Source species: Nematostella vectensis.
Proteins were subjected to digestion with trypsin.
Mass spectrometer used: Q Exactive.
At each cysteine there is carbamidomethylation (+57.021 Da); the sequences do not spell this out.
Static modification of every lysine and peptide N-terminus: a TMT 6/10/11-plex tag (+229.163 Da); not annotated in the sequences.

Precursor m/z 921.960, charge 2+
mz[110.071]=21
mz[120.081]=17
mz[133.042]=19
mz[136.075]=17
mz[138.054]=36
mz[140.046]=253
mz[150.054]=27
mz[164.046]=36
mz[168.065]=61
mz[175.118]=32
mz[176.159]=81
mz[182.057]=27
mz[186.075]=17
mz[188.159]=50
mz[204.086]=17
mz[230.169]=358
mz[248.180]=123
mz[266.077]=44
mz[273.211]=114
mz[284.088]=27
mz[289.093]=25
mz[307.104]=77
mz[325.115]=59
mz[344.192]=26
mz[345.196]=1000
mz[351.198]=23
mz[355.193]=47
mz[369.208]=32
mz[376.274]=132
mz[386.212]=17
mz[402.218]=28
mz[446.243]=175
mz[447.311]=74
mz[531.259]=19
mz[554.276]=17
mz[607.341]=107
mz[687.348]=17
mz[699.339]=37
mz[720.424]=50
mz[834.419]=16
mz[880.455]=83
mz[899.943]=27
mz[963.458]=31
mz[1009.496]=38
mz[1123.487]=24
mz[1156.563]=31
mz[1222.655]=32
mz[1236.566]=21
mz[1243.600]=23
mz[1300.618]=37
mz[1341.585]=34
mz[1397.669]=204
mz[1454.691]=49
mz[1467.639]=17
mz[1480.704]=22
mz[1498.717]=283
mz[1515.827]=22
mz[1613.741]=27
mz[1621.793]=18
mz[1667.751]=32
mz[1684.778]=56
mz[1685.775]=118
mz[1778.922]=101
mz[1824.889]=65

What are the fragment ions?
376.274: y1 +K | 447.311: y2 +A | 607.341: y3 +C | 720.424: y4 +L | 880.455: y5 +C | 1009.496: y6 +E | 1156.563: y7 +F | 1243.600: y8 +S | 1300.618: y9 +G | 1397.669: y10 +P | 699.339: y10^2 | 1498.717: y11 +T | 345.196: b1 +N[+0.9840] | 446.243: b2 +T | 687.348: b5 +PGS | 834.419: b6 +F | 963.458: b7 +E | 1123.487: b8 +C | 1236.566: b9 +L | 1467.639: b11 +CA | 1480.704: y11-H2O | 120.081: immonium F | 133.042: immonium C(cam) | 230.169: whole tag

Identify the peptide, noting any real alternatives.
- N[+0.9840]TPGSFECLCAK | 99%

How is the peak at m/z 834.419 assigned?
m/z 834.419 is labelled b6, which refers to the first 6 residues (NTPGSF), charge 1+.